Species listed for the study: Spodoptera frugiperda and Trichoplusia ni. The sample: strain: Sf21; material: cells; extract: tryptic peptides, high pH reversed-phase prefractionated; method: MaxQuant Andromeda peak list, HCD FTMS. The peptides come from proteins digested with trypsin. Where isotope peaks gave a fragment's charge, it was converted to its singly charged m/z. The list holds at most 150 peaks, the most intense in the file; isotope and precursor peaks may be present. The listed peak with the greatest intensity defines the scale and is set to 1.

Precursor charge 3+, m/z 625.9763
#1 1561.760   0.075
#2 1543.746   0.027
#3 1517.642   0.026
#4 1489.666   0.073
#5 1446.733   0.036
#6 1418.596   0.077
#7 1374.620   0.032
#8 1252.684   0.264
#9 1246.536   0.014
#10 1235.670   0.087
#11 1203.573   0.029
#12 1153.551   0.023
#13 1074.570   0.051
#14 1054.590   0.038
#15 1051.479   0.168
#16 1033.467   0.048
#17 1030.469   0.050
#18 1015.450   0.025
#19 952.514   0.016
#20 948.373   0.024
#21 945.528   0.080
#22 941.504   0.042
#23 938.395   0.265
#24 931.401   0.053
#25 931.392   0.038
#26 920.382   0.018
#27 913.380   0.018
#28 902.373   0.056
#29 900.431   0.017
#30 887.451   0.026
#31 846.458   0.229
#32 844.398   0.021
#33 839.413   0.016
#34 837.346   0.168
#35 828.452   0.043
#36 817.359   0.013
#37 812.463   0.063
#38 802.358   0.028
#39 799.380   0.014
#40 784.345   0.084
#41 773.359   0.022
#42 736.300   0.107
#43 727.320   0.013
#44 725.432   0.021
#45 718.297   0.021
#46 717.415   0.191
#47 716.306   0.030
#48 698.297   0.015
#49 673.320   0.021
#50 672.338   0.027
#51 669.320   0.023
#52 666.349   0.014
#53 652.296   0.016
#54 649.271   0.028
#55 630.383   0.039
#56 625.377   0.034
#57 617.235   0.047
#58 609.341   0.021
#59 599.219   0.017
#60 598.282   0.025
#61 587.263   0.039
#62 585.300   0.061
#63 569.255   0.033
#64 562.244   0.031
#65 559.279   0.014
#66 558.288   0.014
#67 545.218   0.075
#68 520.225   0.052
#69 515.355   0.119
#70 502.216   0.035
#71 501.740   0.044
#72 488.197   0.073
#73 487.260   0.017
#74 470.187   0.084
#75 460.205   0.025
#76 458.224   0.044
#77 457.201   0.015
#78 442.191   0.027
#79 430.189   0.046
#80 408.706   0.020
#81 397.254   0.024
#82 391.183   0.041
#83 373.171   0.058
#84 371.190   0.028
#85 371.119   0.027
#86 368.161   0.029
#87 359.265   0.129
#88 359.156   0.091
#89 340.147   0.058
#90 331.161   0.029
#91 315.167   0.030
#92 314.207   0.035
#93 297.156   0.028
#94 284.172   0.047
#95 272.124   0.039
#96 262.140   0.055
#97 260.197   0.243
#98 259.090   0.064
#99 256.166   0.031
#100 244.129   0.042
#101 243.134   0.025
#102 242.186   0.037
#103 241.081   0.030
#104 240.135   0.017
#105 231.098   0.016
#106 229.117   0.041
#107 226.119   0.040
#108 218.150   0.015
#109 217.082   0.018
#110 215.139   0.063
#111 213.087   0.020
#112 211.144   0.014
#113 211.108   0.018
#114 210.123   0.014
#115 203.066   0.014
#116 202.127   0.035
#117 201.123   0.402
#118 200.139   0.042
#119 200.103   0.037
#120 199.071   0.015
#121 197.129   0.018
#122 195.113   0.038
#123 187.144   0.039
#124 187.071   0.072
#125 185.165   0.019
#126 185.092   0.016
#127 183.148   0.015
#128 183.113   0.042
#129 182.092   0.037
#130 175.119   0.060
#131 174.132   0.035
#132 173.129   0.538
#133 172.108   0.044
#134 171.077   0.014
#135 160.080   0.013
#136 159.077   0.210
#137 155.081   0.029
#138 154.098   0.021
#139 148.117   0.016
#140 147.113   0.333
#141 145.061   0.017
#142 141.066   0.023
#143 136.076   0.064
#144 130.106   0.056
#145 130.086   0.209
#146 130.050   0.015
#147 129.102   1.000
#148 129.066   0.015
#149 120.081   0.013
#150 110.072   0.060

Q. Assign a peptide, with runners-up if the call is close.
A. DAKN(deam)DKEEVESDGVVLK (confidence 0.99)

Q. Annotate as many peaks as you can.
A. 129.102 y1-H2O | 130.086 y1-NH3 | 130.106 y1-H2O isotope | 147.113 y1 | 148.117 y1 isotope | 159.077 a2 | 160.080 a2 isotope | 187.071 b2 | 242.186 y2-H2O | 256.166 GVV internal | 260.197 y2 | 272.124 DGV internal | 297.156 b3-H2O | 315.167 b3 | 359.156 KN(deam)D internal | 359.265 y3 | 371.190 DGVV internal | 373.171 DKE internal | 430.189 b4 | 457.201 b8-H2O++ | 488.197 N(deam)DKE internal | 502.216 DKEE internal | 515.355 y5 | 545.218 b5 | 630.383 y6 | 673.320 b6 | 717.415 y7 | 784.345 b7-H2O | 802.358 b7 | 828.452 y8-H2O | 846.458 y8 | 931.401 b8 | 945.528 y9 | 1030.469 b9 | 1074.570 y10 | 1246.536 b11 | 1418.596 b13 | 1446.733 y13 | 1543.746 y14-H2O | 1561.760 y14

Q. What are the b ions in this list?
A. b2, b3, b4, b5, b6, b7, b8, b9, b11 and b13.

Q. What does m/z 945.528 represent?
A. The signal at m/z 945.528 is annotated y9: the last 9 residues (VESDGVVLK), charge 1+.

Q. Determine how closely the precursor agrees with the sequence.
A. The computed m/z is 625.9776; the error is therefore -2.0 ppm.

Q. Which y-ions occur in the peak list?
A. y1, y2, y3, y5, y6, y7, y8, y9, y10, y13 and y14.